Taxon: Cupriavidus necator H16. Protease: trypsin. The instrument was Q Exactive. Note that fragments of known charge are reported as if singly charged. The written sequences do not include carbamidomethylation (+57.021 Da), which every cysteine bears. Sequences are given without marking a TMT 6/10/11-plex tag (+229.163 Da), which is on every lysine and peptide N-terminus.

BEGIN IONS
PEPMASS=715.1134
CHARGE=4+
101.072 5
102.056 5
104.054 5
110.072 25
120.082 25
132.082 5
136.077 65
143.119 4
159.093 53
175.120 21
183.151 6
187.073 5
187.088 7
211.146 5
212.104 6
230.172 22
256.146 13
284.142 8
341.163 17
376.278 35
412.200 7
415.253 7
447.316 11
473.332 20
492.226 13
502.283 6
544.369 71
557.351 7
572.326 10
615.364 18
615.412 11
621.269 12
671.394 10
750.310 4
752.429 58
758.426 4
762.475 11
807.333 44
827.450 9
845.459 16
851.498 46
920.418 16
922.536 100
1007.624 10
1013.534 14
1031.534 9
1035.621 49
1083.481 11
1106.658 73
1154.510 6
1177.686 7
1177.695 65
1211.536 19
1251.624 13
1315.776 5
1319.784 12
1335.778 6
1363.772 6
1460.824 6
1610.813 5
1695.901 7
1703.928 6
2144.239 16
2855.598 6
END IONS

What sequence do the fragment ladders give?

The precursor at m/z 715.1134, charge 4+, has a neutral mass of 2856.424 Da.

y fragments, read from the C-terminus, starting with one water and one proton (19.018):
y1 175.120: +156.102 = R
y? 492.226: +317.106 = perhaps M + W (order unknown)
y? 621.269: +129.043 = E
y? 750.310: +129.041 = E
y? 807.333: +57.023 = G
y? 920.418: +113.085 = L/I
y? 1083.481: +163.063 = Y
y? 1154.510: +71.029 = A
y? 1211.536: +57.026 = G
Remaining mass between the last y ion and MH+: 1645.90 = residues left unassigned

b ions in order from the N-terminus, measured from a proton (1.007):
b? 502.283: +501.276 = residues left unassigned
b? 615.364: +113.081 = L/I
b? 752.429: +137.065 = H
b? 851.498: +99.069 = V
b? 922.536: +71.038 = A
b? 1035.621: +113.085 = L/I
b? 1106.658: +71.037 = A
b? 1177.686: +71.028 = A
b? 1363.772: +186.086 = W
b? 1460.824: +97.052 = P
b? 1703.928: +243.104 = perhaps D + Q, or E + N, or G + W (order unknown)

b 1460.824 plus y 1211.536 differs from the neutral mass plus two protons by 186.08 = W

What the steps support is [501.276 Da]LHVALAAWPWGAYLGEE[317.106 Da]R; they leave the rest open. L = Leu or Ile.

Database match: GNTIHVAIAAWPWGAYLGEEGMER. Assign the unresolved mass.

The gap of 501.276 is [TMT6plex]-GNT, calculated 501.275.
The gap of 317.106 is GME, calculated 317.105.
Peptide mass: 2856.422 Da (calculated).

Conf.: 99%
Ions assigned: [(102.056, "immonium E"), (104.054, "immonium M"), (110.072, "immonium H"), (136.077, "immonium Y"), (159.093, "immonium W"), (175.120, "y1"), (187.073, "int. GE"), (230.172, "cleaved tag"), (256.146, "int. WP-CO"), (284.142, "int. WP"), (341.163, "int. PWG"), (412.200, "int. PWGA"), (492.226, "y4"), (502.283, "b3"), (615.364, "b4"), (621.269, "y5"), (750.310, "y6"), (752.429, "b5"), (807.333, "y7"), (851.498, "b6"), (920.418, "y8"), (922.536, "b7"), (1007.624, "a8"), (1035.621, "b8"), (1083.481, "y9"), (1106.658, "b9"), (1154.510, "y10"), (1177.686, "b10"), (1211.536, "y11"), (1335.778, "a11"), (1363.772, "b11"), (1460.824, "b12"), (1703.928, "b14")]